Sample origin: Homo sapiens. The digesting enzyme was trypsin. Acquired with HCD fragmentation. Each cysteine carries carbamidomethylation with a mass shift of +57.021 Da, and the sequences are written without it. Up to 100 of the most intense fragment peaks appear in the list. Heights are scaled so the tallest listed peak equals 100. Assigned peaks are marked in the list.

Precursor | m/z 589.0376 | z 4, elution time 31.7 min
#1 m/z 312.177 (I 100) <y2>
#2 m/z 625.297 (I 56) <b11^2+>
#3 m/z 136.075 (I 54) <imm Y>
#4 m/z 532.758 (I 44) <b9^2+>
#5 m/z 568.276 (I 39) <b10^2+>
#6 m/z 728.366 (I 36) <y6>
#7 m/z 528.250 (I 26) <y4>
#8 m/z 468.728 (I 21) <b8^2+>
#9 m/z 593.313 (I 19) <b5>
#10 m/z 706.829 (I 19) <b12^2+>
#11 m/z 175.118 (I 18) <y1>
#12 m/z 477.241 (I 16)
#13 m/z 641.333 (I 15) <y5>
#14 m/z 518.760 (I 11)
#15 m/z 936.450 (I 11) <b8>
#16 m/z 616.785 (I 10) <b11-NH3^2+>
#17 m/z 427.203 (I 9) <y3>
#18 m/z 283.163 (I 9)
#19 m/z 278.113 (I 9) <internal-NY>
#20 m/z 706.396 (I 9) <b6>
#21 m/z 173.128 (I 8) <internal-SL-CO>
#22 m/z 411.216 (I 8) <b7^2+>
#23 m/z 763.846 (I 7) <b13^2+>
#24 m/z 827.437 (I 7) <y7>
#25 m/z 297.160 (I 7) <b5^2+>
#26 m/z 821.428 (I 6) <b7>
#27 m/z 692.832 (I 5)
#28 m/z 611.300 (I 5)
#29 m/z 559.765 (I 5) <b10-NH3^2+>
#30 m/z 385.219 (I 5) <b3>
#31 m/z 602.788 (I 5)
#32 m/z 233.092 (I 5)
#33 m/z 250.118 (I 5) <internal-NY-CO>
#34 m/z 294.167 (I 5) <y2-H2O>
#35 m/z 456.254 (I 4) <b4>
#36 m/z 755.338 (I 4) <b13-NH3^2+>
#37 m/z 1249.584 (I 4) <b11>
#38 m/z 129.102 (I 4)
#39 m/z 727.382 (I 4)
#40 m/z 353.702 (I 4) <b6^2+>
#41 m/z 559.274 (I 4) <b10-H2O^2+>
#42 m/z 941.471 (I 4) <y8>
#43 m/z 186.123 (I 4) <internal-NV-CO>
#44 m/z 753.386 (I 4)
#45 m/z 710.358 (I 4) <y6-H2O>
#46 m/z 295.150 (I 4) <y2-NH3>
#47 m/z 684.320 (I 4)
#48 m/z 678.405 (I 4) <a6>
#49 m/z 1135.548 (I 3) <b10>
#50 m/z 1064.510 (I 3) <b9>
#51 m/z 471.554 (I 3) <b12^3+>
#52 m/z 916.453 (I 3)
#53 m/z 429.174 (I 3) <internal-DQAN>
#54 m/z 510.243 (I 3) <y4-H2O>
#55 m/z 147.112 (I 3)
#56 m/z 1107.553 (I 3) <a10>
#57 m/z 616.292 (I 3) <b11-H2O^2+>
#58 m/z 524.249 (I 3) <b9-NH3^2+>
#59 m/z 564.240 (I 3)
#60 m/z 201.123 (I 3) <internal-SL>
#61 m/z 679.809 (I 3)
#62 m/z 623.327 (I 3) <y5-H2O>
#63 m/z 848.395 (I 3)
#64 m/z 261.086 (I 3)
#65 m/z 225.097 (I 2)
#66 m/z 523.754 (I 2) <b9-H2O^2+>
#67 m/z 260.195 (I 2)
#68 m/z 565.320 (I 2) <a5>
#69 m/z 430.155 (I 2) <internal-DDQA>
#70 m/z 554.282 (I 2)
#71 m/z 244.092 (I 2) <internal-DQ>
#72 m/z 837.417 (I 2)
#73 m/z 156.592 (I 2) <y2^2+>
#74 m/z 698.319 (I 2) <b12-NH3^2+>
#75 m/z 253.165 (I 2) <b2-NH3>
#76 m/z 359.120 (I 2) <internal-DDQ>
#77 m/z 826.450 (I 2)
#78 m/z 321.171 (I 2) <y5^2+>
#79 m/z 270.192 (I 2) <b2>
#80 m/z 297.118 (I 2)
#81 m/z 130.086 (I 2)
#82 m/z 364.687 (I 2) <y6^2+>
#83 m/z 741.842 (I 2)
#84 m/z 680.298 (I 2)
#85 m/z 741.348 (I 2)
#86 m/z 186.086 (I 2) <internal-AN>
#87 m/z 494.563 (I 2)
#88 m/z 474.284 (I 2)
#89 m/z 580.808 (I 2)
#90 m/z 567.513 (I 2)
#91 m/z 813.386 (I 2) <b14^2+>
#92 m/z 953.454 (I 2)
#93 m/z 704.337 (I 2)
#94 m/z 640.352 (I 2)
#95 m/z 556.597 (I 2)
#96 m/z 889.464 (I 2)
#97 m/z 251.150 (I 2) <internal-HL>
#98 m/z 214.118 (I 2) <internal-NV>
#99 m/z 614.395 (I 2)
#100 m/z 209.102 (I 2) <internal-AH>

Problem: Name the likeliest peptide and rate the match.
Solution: IRDAHLDDQANYNVSLTN(+0.98)HR, 99%

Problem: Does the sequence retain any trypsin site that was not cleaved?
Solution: Yes, 1: after R2.

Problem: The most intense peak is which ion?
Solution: The peak at m/z 312.177 is y2: the last 2 residues (HR), charge 1+.

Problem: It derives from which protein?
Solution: Titin (TTN, Q8WZ42), residues 13625 to 13644.